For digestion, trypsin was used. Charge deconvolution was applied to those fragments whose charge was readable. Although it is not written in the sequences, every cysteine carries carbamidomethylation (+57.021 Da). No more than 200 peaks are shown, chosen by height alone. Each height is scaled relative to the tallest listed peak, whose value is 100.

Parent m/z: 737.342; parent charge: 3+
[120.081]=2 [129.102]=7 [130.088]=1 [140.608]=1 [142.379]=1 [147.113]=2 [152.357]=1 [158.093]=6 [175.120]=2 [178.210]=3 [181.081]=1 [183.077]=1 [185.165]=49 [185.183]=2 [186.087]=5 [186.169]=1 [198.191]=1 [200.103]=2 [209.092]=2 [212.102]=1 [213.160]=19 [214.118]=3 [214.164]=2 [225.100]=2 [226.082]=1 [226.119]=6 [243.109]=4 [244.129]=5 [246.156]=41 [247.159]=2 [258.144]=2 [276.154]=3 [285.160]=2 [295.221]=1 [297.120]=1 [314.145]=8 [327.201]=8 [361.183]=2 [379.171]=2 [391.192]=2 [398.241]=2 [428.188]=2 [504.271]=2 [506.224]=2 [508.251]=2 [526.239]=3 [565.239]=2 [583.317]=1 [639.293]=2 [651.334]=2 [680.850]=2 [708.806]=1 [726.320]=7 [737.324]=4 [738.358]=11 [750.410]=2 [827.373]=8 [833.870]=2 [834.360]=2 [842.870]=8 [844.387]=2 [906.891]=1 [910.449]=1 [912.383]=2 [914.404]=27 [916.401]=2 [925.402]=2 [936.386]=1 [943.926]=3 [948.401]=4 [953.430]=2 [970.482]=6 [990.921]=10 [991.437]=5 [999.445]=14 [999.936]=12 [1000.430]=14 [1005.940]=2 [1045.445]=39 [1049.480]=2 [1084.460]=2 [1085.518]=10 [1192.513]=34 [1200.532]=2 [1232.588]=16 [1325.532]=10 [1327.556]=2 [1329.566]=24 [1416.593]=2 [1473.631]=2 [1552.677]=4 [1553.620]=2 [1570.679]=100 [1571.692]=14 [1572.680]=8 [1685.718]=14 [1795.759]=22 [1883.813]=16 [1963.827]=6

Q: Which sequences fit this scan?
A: LVNAQNPGSHFMSTSMFDAR
Certainty: very high, 99%

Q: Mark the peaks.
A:
175.120,y1+
246.156,y2+
361.183,y3+
508.251,y4+
639.293,y5+
726.320,y6+
827.373,y7+
914.404,y8+
1045.445,y9+
1192.513,y10+
1329.566,y11+
1416.593,y12+
708.806,y12++
1473.631,y13+
1570.679,y14+
842.870,y15++
906.891,y16++
1883.813,y17+
999.445,y18++
213.160,b2+
327.201,b3+
398.241,b4+
158.093,y1-NH3+
1552.677,y14-H2O+
833.870,y15-H2O++
834.360,y15-NH3++
1795.759,y16-NH3+
990.921,y18-NH3++
185.165,a2+
186.087,internal-NA
200.103,internal-AQ
212.102,internal-NP
214.118,internal-VN
225.100,internal-SH
243.109,internal-QN
314.145,internal-NAQ
379.171,internal-PGSH
428.188,internal-NAQN
526.239,internal-PGSHF
120.081,immonium F
186.169,a2+ isotope
214.164,b2+ isotope
247.159,y2+ isotope
1571.692,y14+ isotope

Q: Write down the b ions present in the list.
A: b2, b3 and b4.

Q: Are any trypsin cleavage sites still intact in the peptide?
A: None were missed.